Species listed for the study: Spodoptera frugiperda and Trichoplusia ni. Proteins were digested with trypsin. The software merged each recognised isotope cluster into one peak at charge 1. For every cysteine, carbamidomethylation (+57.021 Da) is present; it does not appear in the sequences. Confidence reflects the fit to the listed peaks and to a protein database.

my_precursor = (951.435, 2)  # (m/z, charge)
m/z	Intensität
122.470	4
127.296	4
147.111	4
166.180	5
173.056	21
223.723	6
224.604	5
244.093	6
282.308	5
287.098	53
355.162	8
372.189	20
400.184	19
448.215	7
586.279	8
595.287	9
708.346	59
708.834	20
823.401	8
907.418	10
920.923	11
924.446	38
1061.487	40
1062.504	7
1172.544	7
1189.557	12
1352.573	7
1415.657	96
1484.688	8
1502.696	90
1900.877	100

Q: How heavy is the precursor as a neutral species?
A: Take the m/z, subtract 1.00728, multiply what remains by 2, and you get 1900.855 Da.

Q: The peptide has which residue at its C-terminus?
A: Arginine (R).

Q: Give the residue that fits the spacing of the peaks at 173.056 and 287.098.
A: A gap of 114.042 fits asparagine (N), residue mass 114.043.

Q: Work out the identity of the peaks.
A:
b1 173.056
b2 287.098
internal PEQ 355.162
a3 372.189
b3 400.184
y4 448.215
y10-H2O^2 586.279
y5 595.287
y7 823.401
y8-NH3 907.418
y8 924.446
y9 1061.487
y10-NH3 1172.544
y10 1189.557
y12 1415.657
y13-H2O 1484.688
y13 1502.696

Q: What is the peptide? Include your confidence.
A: [Carbamyl]-ENISPEQHTDLFGSER - very likely, 90%

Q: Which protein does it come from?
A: Microtubule-associated protein 1A-like (LOC113508695, A0A7E5X2Y6, Trichoplusia ni), residues 779 to 794.